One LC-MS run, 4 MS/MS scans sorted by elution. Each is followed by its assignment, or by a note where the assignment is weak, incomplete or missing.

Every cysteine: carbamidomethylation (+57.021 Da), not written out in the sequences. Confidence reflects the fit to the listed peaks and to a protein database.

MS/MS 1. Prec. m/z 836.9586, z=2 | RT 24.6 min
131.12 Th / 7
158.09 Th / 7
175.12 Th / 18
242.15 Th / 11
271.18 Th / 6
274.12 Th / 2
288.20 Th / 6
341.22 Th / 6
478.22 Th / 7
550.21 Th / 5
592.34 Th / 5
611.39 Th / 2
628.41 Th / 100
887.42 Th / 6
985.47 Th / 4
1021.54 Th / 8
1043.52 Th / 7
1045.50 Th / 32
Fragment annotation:
* 158.09 = y1-NH3
* 175.12 = y1
* 242.15 = int LQ
* 271.18 = y2-NH3
* 288.20 = y2
* 341.22 = int INL
* 611.39 = y5-NH3
* 628.41 = y5
* 1045.50 = b9
Candidate: LLQTKCDADINLLR [uncertain]
Precursor neutral mass: 1671.903 Da

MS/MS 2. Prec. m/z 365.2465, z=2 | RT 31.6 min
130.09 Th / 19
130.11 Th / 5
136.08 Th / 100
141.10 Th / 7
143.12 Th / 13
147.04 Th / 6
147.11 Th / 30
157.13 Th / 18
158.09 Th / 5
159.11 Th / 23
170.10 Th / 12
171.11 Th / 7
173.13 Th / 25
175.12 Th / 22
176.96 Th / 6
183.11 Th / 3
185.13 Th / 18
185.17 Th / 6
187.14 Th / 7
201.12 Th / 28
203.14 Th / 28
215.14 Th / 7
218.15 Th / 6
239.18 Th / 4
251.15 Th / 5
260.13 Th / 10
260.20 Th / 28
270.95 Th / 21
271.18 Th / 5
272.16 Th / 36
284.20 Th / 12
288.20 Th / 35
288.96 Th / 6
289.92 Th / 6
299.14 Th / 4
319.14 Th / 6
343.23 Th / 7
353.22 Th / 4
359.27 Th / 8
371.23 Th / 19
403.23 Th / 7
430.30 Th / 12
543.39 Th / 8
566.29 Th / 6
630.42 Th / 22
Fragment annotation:
* 130.09 = y1-NH3
* 147.11 = y1
* 159.11 = a2
* 260.20 = y2
* 272.16 = int SIA
* 284.20 = int IAV
* 343.23 = a4
* 353.22 = b4-H2O
* 359.27 = y3
* 371.23 = b4
* 430.30 = y4
* 543.39 = y5
* 630.42 = y6
Candidate: VSIAVIK [probable]
Mods: none
Molecular formula: C34H64N8O9
Mass error: -1.6 ppm
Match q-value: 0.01
Taxon: Equus caballus
Precursor neutral mass: 728.478 Da

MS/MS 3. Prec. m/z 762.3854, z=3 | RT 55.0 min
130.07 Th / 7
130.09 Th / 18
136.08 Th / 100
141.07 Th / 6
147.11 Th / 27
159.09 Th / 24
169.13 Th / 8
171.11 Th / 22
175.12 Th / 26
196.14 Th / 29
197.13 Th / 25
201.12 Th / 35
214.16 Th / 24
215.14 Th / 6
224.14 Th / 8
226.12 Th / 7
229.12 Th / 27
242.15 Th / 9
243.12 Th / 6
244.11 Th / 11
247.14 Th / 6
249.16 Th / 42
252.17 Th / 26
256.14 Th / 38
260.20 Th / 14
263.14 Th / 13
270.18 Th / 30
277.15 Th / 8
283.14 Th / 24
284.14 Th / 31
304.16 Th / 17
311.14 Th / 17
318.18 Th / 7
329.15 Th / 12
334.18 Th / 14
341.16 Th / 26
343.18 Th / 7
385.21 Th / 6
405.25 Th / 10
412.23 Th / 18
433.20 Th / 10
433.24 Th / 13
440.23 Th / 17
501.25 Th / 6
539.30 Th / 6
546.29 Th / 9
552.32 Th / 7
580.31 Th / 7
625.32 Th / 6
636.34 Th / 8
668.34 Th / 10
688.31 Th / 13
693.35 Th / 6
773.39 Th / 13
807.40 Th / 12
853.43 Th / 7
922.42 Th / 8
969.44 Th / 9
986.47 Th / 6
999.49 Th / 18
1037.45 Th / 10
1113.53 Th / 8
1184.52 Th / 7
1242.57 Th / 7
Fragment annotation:
* 130.09 = y1-NH3
* 136.08 = immonium Y
* 147.11 = y1
* 159.09 = immonium W
* 249.16 = a2
* 260.20 = y2
* 277.15 = b2
* 341.16 = int PWG
* 343.18 = int WGV
* 385.21 = int GVVE
* 440.23 = int PWGV
* 539.30 = int PWGVV
* 636.34 = y5
* 668.34 = int PWGVVE
* 773.39 = y6
* 999.49 = y8
* 1113.53 = y9
* 1242.57 = y10
Candidate: LYPWGVVEVENPEHNDFLK [probable]
Mods: none
Molecular formula: C107H153N25O31
Mass error: +7.8 ppm
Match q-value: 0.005
Taxon: Equus caballus
Precursor neutral mass: 2284.134 Da

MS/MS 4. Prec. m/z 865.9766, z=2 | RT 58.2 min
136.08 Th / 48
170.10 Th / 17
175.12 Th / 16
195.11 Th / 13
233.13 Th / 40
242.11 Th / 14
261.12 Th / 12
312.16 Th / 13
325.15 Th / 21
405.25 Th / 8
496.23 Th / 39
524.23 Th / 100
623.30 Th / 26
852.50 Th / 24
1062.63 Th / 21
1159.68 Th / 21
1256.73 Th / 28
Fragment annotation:
* 136.08 = immonium Y
* 175.12 = y1
* 312.16 = b3
* 405.25 = int PPPL
* 852.50 = y8
* 1062.63 = y10
* 1159.68 = y11
* 1256.73 = y12
Candidate: DVPYPPPLPPAVEAIR [probable]
Mods: none
Molecular formula: C82H127N19O22
Mass error: -1.0 ppm
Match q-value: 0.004
Precursor neutral mass: 1729.939 Da

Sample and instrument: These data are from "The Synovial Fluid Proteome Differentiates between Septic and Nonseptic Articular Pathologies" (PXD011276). Source species: Equus caballus. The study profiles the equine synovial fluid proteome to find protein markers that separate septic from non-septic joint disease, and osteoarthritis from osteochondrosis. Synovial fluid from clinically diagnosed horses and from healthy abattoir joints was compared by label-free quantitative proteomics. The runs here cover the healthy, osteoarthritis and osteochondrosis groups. Sample details: material: synovial fluid; health: healthy; collection: post mortem, abattoir; extract: ProteoMiner low-abundance protein enrichment, on-bead tryptic digest. For digestion, trypsin was used. Instrument = Q Exactive.